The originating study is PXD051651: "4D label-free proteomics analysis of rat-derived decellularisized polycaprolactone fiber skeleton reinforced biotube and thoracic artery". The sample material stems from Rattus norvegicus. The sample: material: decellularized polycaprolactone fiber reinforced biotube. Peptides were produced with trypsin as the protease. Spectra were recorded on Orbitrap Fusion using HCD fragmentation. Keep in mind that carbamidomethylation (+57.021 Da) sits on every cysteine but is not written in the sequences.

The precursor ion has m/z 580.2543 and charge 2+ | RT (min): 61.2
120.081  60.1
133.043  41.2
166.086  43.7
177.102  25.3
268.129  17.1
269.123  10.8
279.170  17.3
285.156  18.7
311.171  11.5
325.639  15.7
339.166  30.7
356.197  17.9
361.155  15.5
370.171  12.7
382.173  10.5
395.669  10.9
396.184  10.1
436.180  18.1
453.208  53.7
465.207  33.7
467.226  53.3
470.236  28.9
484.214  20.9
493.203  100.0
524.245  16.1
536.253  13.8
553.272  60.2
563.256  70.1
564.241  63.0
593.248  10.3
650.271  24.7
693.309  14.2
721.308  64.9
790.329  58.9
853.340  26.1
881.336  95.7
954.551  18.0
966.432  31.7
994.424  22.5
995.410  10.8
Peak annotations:
* 166.086 = y1 +F
* 279.170 = y2 +L
* 593.248 = b4
* 650.271 = b5 +G
* 325.639 = b5++
* 721.308 = b6 +A
* 361.155 = b6++
* 881.336 = b7 +C
* 994.424 = b8 +L
* 269.123 = b2-NH3
* 693.309 = a6
* 853.340 = a7
* 966.432 = a8
* 120.081 = imm. F
* 133.043 = imm. C(cam)
Proposed peptide: RECFGACLF [almost certain]
Modified residues: only the fixed ones
Chemical formula: C50H74N14O14S2
Error: -0.9 ppm
Explained intensity: 39%
Backbone bonds with an ion: 5 of 8
Protein match: Clathrin heavy chain 1 (Cltc, P11442)
Residues: 1563-1571
Protein's organism: Rattus norvegicus